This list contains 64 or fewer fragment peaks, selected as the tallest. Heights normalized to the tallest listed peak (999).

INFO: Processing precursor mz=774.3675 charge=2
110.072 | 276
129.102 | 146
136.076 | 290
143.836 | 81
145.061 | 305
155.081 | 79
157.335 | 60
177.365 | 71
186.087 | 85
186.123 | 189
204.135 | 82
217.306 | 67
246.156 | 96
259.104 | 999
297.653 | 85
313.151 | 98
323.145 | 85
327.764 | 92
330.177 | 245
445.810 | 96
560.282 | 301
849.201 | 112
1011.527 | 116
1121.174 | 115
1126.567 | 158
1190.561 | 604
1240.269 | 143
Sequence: SGNVPGGPGQAM(+15.99)QFGK
P(correct): 90%
Chemical formula: C65H102N20O22S; Calculated monoisotopic mass: 1546.7198 Da; Intensity explained: 49%; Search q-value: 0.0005; Species: Synechococcus elongatus
Ions assigned:
- 204.135: y2
- 1190.561: y12
- 145.061: b2
- 259.104: b3
- 129.102: y1-H2O
- 186.123: y2-H2O
- 1126.567: y12-CH4SO

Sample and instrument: Sample organism: Synechococcus elongatus PCC 7942 = FACHB-805. Sample details: strain: PCC 7942; material: cells; genotype: sucrose export strain (CscB-SPS); extract: streptavidin-enriched biotinylated proteins; comparison: NblS-APEX2 bait versus parent strain without fusion. Digestion was done with trypsin. The instrument used was Q Exactive. Processing: isotope clusters collapsed and converted to charge 1; other peaks left as measured.